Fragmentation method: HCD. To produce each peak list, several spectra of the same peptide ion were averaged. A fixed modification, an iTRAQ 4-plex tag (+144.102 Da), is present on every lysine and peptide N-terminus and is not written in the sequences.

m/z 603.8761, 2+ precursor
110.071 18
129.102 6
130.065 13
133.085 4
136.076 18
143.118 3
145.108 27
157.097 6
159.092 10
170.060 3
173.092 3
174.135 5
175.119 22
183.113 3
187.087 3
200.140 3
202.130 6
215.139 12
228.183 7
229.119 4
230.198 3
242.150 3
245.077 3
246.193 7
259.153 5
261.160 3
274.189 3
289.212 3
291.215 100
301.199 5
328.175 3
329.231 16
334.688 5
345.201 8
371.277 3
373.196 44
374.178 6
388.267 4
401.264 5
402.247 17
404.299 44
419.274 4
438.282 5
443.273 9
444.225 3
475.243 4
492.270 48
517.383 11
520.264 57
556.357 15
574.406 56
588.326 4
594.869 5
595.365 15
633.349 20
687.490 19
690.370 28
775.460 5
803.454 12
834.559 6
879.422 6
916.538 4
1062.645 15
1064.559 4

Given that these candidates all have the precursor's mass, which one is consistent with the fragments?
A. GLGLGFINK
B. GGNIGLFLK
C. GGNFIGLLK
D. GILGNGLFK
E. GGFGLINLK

GGNFIGLLK (C). b and y ions that find a matching peak: 3 for A, 8 for B, 14 for C, 4 for D and 7 for E.

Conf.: 0.99
Peak labels:
m/z 145.108: intact tag
m/z 174.135: a(1)
m/z 202.130: b(1)
m/z 259.153: b(2)
m/z 261.160: FI internal
m/z 274.189: y(1)-NH3
m/z 291.215: y(1)
m/z 345.201: a(3)
m/z 373.196: b(3)
m/z 404.299: y(2)
m/z 492.270: a(4)
m/z 517.383: y(3)
m/z 520.264: b(4)
m/z 574.406: y(4)
m/z 594.869: prec-H2O^2
m/z 595.365: prec-NH3^2
m/z 633.349: b(5)
m/z 687.490: y(5)
m/z 690.370: b(6)
m/z 775.460: a(7)
m/z 803.454: b(7)
m/z 834.559: y(6)
m/z 916.538: b(8)